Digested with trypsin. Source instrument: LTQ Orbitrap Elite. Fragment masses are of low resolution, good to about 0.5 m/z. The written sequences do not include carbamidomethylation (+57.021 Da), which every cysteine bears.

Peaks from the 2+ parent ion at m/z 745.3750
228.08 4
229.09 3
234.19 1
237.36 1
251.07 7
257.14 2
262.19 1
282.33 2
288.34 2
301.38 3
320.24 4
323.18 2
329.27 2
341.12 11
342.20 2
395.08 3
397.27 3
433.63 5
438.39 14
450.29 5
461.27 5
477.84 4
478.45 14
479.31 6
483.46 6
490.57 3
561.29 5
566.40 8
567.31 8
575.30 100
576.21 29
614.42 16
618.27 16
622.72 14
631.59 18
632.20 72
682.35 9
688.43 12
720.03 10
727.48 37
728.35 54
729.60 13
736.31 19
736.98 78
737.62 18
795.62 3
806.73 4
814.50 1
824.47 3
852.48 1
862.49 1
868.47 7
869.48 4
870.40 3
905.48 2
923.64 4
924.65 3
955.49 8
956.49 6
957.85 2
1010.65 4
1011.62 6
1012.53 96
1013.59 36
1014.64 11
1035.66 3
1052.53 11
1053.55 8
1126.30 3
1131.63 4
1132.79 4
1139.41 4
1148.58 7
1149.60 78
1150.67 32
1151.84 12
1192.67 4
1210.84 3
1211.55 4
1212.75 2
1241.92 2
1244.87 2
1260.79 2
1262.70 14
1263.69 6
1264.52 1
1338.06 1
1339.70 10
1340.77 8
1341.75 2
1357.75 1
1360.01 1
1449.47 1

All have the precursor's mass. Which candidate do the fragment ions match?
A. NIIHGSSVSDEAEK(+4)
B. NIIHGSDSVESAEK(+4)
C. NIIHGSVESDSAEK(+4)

Chosen: B (NIIHGSDSVESAEK(+4)). For the b and y ions, the match counts are 17 for A, 21 for B and 17 for C.

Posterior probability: 99%
Fragment annotation:
228.08  b2
323.18  b3-H2O
341.12  b3
438.39  y4
450.29  a4
461.27  b4-NH3
478.45  b4
566.40  y11-H2O++
567.31  y5
575.30  y11++
632.20  y12++
688.43  y13++
737.62  b7
824.47  b8
868.47  y8
869.48  y8 M+1
905.48  b9-H2O
923.64  b9
955.49  y9
956.49  y9 M+1
1012.53  y10
1013.59  y10 M+1
1035.66  b10-NH3
1052.53  b10
1053.55  b10 M+1
1131.63  y11-H2O
1139.41  b11
1149.60  y11
1150.67  y11 M+1
1192.67  b12-H2O
1210.84  b12
1262.70  y12
1263.69  y12 M+1
1339.70  b13
1340.77  b13 M+1